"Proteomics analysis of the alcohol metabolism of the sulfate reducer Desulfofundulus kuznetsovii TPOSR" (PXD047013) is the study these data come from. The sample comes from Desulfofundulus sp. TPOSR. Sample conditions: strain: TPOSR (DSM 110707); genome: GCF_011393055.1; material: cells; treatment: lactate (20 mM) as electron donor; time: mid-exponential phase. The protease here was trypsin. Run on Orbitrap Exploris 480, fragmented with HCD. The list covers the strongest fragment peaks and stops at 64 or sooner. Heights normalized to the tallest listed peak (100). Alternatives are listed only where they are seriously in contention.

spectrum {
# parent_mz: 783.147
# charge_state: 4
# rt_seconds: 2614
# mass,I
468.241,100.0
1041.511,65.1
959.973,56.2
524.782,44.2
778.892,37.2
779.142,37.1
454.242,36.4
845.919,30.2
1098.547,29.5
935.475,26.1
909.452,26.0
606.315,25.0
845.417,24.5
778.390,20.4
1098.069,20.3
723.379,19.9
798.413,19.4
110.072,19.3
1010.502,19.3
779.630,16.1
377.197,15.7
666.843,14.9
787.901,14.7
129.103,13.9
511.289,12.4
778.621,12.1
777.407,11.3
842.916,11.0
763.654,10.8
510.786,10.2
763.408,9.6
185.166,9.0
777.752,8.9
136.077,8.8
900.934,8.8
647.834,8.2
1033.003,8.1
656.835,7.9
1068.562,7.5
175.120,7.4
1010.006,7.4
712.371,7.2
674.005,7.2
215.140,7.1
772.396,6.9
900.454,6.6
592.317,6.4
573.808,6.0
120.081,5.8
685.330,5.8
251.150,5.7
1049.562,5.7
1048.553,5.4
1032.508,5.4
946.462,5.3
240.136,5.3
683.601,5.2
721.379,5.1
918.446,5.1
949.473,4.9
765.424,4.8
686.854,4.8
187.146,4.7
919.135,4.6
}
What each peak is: 175.120 = y1 +R, 377.197 = y3 +MA, 573.808 = y10^2+, 666.843 = y12^2+ +GE, 723.379 = y13^2+ +I, 787.901 = y14^2+ +E, 845.417 = y15^2+ +D, 909.452 = y16^2+ +Q, 959.973 = y17^2+ +T, 1041.511 = y18^2+ +Y, 685.330 = b6, 798.413 = b7 +L, 935.475 = b8 +H, 468.241 = b8^2+, 1048.553 = b9 +I, 524.782 = b9^2+, 606.315 = b10^2+ +Y, 656.835 = b11^2+ +T, 778.390 = b13^2+ +QD, 842.916 = b14^2+ +E, 918.446 = b24^3+, 900.454 = y16-H2O^2+, 900.934 = y16-NH3^2+, 1032.508 = y18-H2O^2+, 1033.003 = y18-NH3^2+, 647.834 = b11-H2O^2+, 778.892 = precursor-NH3^4+, 251.150 = internal-LH, 110.072 = Imm-H, 136.077 = Imm-Y, 779.142 = precursor-NH3^4+ isotope, 845.919 = y15^2+ isotope, 1049.562 = b9 isotope
Ranking: {"GNLDRELHIYTQDEIGELARSINDMAR": "99%"}
Modifications: none
Theoretical neutral mass: 3128.5309 Da
Cleavages seen: 13 of 26
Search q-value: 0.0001
Protein: histidine kinase (SAMN02745219_00661, A0A1M6CFJ7)
Protein positions: 77-103
Measured neutral mass: 3128.559 Da
Residues whose order the peaks leave open: G1-E6, G16-E17, L18-D24, M25-A26